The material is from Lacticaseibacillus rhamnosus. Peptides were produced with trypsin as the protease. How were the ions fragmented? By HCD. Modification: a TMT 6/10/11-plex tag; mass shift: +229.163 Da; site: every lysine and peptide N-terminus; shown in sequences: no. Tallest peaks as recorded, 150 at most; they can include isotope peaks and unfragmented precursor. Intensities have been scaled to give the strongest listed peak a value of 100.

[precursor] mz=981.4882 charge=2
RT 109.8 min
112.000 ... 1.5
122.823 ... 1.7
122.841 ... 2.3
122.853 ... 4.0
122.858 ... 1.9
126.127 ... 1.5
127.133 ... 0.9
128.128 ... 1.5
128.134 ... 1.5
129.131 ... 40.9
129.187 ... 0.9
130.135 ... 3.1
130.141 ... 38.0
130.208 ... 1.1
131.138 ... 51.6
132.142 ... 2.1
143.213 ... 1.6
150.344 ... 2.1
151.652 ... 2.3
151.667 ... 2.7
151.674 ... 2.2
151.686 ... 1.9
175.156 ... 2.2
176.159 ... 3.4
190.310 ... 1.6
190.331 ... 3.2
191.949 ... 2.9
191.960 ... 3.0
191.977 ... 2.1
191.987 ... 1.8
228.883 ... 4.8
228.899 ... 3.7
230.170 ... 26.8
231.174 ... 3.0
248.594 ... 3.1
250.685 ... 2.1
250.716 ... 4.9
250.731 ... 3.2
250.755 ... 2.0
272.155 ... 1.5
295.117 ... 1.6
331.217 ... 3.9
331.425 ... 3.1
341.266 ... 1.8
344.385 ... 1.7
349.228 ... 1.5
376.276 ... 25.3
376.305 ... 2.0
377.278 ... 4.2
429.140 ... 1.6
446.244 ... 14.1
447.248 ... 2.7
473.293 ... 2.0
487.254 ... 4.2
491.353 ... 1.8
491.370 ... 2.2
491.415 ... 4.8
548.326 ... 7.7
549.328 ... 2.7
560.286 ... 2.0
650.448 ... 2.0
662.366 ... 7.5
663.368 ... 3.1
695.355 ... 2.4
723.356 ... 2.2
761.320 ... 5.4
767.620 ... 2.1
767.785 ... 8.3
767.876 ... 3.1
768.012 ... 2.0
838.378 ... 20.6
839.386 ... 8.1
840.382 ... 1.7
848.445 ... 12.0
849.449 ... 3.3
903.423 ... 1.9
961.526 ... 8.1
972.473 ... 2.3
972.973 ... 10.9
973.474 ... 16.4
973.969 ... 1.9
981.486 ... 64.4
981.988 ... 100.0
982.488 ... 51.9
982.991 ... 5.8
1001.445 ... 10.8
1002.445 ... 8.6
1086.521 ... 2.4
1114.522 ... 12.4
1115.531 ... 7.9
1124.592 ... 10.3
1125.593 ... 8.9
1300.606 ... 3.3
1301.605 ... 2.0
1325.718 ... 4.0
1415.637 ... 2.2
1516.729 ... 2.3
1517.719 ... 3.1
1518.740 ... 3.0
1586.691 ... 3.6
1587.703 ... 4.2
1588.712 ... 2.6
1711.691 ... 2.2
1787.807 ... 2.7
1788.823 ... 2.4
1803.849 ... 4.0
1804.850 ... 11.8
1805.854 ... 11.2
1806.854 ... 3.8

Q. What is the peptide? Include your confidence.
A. TDNYDYIWNGDK
P(correct): 99%

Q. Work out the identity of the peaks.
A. 376.276 y1, 548.326 y3, 662.366 y4, 848.445 y5, 961.526 y6, 1124.592 y7, 1516.729 y10, 331.217 b1, 446.244 b2, 560.286 b3, 723.356 b4, 838.378 b5, 1001.445 b6, 1114.522 b7, 1300.606 b8, 1586.691 b11, 473.293 y2-H2O, 695.355 a4, 972.473 parent-H2O 2+, 972.973 parent-NH3 2+, 981.486 parent 2+, 230.170 whole tag, 126.127 reporter, 127.133 reporter, 128.128 reporter, 128.134 reporter, 129.131 reporter, 130.135 reporter, 130.141 reporter, 131.138 reporter, 132.142 reporter 13C, 231.174 whole tag 13C, 377.278 y1 13C, 447.248 b2 13C, 549.328 y3 13C, 663.368 y4 13C, 839.386 b5 13C, 840.382 b5 13C2, 849.449 y5 13C, 973.474 parent-NH3 2+ 13C, 973.969 parent-NH3 2+ 13C2, 981.988 parent 2+ 13C, 982.488 parent 2+ 13C2, 982.991 parent 2+ 13C3, 1002.445 b6 13C, 1115.531 b7 13C, 1125.593 y7 13C, 1301.605 b8 13C, 1517.719 y10 13C, 1587.703 b11 13C, 1588.712 b11 13C2